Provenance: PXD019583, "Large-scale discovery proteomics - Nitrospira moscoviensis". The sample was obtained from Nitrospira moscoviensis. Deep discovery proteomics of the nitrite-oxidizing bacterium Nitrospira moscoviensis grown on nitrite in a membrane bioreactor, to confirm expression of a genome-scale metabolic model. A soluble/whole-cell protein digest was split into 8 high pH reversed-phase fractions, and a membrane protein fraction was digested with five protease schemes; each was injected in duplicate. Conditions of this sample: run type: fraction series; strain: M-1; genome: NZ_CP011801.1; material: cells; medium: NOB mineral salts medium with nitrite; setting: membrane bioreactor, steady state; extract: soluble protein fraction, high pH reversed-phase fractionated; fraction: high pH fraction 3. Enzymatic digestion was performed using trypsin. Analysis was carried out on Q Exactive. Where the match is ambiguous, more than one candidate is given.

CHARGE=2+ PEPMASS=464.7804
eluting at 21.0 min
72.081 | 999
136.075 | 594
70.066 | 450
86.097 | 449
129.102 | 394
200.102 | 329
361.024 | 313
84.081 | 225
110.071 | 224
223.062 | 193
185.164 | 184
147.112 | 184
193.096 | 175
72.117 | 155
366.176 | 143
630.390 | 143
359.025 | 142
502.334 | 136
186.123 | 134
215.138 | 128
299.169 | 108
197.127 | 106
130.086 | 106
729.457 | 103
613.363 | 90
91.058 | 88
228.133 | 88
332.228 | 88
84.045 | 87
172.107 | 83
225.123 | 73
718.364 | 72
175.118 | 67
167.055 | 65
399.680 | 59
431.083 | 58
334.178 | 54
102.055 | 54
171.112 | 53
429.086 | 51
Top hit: [Carbamyl]-GVVQAVGKK (medium, 80%)
Neutral mass: 927.546 Da
Peaks accounted for:
y1 +K: 147.112
y3 +GK: 332.228
y5 +AV: 502.334
y6 +Q: 630.390
y7 +V: 729.457
b2 +[Carbamyl]-GV: 200.102
b3 +V: 299.169
y1-H2O: 129.102
y1-NH3: 130.086
y6-NH3: 613.363
a2: 172.107
int(AVG): 228.133
imm(V): 72.081
imm(Q-NH3): 84.045
imm(K-NH3): 84.081